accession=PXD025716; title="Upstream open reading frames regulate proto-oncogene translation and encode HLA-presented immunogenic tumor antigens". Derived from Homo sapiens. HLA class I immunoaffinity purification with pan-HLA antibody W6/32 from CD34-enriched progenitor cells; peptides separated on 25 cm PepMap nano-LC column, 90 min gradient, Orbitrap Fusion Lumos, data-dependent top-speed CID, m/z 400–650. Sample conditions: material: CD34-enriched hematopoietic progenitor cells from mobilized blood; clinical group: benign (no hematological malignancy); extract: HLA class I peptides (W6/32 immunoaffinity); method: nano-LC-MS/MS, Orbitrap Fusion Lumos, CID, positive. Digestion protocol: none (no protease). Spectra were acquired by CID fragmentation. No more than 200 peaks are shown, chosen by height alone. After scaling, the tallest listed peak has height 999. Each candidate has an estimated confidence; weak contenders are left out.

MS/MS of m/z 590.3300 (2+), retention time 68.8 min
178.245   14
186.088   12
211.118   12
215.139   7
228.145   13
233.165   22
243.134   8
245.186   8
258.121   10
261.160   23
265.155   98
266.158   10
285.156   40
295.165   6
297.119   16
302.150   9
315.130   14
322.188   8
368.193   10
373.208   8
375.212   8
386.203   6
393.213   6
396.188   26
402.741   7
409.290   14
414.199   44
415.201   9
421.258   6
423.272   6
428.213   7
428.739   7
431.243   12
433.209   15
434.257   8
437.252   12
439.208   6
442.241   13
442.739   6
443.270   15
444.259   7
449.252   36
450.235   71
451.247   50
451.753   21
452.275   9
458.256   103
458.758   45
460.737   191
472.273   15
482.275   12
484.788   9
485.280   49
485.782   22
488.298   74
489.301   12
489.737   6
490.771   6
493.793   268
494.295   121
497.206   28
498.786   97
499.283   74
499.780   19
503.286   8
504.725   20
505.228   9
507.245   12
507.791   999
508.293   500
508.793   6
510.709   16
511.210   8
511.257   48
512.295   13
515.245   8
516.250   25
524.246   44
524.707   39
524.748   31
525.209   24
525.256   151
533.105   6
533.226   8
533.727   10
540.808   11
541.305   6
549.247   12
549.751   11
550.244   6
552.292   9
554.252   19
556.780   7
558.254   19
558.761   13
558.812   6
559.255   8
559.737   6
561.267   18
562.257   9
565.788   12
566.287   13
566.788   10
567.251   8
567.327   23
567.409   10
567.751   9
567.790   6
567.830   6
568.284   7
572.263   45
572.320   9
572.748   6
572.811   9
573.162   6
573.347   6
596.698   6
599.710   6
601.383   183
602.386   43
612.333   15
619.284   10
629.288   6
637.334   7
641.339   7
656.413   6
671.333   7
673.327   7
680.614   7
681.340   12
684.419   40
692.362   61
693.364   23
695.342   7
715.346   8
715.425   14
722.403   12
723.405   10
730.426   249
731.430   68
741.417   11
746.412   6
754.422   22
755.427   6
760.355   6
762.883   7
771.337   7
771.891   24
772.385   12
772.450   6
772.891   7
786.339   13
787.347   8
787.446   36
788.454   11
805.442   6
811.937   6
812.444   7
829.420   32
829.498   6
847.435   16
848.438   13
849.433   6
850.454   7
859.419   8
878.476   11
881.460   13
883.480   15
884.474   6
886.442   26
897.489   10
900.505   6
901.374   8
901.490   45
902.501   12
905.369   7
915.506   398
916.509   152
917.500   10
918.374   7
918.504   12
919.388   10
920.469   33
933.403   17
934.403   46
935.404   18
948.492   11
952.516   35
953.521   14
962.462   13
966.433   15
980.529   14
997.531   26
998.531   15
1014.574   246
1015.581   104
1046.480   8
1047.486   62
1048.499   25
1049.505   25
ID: ARFLLEGQVF, 0.99
Formula: C56H86N14O14; Monoisotopic mass: 1178.6448 Da; Backbone bonds with an ion: 8 of 9; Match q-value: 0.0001; Protein match: Probable ATP-dependent RNA helicase DHX37 (DHX37, Q8IY37); Organism: Homo sapiens
Peak assignments: 186.088 = internal GQ | 211.118 = b(2)-17 | 215.139 = internal LE-28 | 228.145 = b(2) | 233.165 = internal FL-28 | 243.134 = internal LE | 261.160 = internal FL | 265.155 = y(2) | 266.158 = y(2) isotope | 285.156 = internal GQV | 297.119 = internal EGQ-18 | 315.130 = internal EGQ | 375.212 = b(3) | 393.213 = y(3) | 414.199 = internal EGQV | 415.201 = internal EGQV isotope | 428.213 = internal LEGQ | 433.209 = y(4)-17 | 449.252 = b(8)-18^2+ | 450.235 = y(4) | 458.256 = b(8)^2+ | 458.758 = b(8)^2+ isotope | 488.298 = b(4) | 489.301 = b(4) isotope | 498.786 = b(9)-18^2+ | 499.283 = b(9)-18^2+ isotope | 503.286 = internal FLLE | 507.791 = b(9)^2+ | 508.293 = b(9)^2+ isotope | 508.793 = b(9)^2+ 2nd isotope | 561.267 = y(5)-18 | 562.257 = y(5)-17 | 601.383 = b(5) | 602.386 = b(5) isotope | 692.362 = y(6) | 693.364 = y(6) isotope | 730.426 = b(6) | 731.430 = b(6) isotope | 787.446 = b(7) | 788.454 = b(7) isotope | 805.442 = y(7) | 897.489 = b(8)-18 | 915.506 = b(8) | 916.509 = b(8) isotope | 952.516 = y(8) | 953.521 = y(8) isotope | 1014.574 = b(9) | 1015.581 = b(9) isotope